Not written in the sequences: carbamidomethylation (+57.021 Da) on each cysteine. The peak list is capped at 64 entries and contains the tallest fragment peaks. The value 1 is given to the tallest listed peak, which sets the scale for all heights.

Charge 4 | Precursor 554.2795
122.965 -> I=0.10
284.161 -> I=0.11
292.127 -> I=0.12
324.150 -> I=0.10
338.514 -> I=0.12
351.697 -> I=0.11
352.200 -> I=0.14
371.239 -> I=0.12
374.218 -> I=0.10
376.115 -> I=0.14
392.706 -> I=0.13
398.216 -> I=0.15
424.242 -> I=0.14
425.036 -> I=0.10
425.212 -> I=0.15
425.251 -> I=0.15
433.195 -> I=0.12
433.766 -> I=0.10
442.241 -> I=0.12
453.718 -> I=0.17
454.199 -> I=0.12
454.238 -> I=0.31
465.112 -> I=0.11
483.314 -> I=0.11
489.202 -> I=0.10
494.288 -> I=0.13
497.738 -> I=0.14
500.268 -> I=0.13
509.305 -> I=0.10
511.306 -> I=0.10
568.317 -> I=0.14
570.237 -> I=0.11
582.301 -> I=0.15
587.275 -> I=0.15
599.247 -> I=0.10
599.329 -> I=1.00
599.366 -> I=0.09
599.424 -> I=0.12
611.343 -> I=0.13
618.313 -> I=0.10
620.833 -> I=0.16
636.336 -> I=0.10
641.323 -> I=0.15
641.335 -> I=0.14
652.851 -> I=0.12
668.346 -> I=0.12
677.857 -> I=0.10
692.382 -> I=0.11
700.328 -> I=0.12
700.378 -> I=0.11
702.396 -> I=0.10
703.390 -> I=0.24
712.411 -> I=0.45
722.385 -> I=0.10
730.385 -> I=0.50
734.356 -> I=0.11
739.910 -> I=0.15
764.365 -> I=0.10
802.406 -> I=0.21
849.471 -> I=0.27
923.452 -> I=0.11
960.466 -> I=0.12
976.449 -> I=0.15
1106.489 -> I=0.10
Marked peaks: 374.22 y3; 599.33 y5; 712.41 y6; 849.47 y7; 284.16 b5^2; 730.39 b6; 976.45 b8; 582.30 y5-NH3; 668.35 y11-H2O^2; 734.36 y12-NH3^2; 702.40 a6; 376.12 internal MDE; 425.21 internal PQAQ; 489.20 internal MDEI; 511.31 internal IFHL
Putative IDs:
#1 ALREPYMDEIFHLPQAQR - probable
Mods: none
Error: -7.3 ppm
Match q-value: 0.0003
Residues the ladder does not order: A1-P5, M7-D8, E9-F11, P14-Q15, A16-R18

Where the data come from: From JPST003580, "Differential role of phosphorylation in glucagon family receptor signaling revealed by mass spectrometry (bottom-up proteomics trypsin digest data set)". Sample source (organism): Homo sapiens. Conditions of this sample: strain: FreeStyle 293-F; material: cells; treatment: biotinylated GCGR agonist; dose: 1 µM; time: 10 min. The proteins were cleaved with trypsin.